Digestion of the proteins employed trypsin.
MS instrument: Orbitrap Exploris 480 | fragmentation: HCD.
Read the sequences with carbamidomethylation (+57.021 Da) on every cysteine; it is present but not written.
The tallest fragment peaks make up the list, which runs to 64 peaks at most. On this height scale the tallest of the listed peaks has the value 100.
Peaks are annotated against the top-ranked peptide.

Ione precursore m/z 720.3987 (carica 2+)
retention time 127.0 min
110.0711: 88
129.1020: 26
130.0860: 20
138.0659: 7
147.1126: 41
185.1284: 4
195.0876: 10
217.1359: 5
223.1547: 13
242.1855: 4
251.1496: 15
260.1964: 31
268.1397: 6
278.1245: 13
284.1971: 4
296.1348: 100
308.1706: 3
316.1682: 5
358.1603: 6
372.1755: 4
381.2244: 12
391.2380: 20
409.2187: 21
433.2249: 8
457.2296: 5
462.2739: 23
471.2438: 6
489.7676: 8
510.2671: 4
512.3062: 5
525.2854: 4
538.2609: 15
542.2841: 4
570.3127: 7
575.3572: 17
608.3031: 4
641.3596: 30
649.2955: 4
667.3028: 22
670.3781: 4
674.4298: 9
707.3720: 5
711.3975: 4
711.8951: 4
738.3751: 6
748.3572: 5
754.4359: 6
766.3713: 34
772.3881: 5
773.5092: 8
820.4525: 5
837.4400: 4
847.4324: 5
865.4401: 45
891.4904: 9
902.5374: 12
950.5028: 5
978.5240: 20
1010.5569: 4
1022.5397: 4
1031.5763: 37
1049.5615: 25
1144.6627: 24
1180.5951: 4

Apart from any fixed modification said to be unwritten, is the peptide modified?
No, none to report.

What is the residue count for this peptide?
Residue count: 13.

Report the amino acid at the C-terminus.
Lysine (K).

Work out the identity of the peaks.
immonium H: 110.07
y1-H2O: 129.10
y1-NH3: 130.09
y1: 147.11
int(LA): 185.13
int(GH): 195.09
int(HL-CO): 223.15
y2-H2O: 242.19
int(HL): 251.15
y2: 260.20
a3: 268.14
b3-H2O: 278.12
int(VLA): 284.20
b3: 296.13
int(GHL): 308.17
int(LAM): 316.17
int(EEV): 358.16
int(LEE): 372.18
a4: 381.22
y3: 391.24
b4: 409.22
b8^2: 433.22
int(EEVV): 457.23
y4: 462.27
int(LEEV): 471.24
b9^2: 489.77
a5: 510.27
b10^2: 525.29
b5: 538.26
y5: 575.36
y11^2: 641.36
b6-H2O: 649.30
b6: 667.30
y6: 674.43
p-H2O^2: 711.40
p-H2O^2 13C: 711.90
a7: 738.38
b7-H2O: 748.36
b7: 766.37
a8: 837.44
b8-H2O: 847.43
b8: 865.44
y8: 902.54
b9: 978.52
y9: 1031.58
b10: 1049.56
y10: 1144.66
b11: 1180.60

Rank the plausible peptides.
TGHLEEVVLAMLK (confident, 99%)

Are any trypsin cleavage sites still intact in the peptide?
Missed sites: 0.

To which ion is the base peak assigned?
The ion at m/z 296.1348 is b3, corresponding to the first 3 residues (TGH), charge 1+.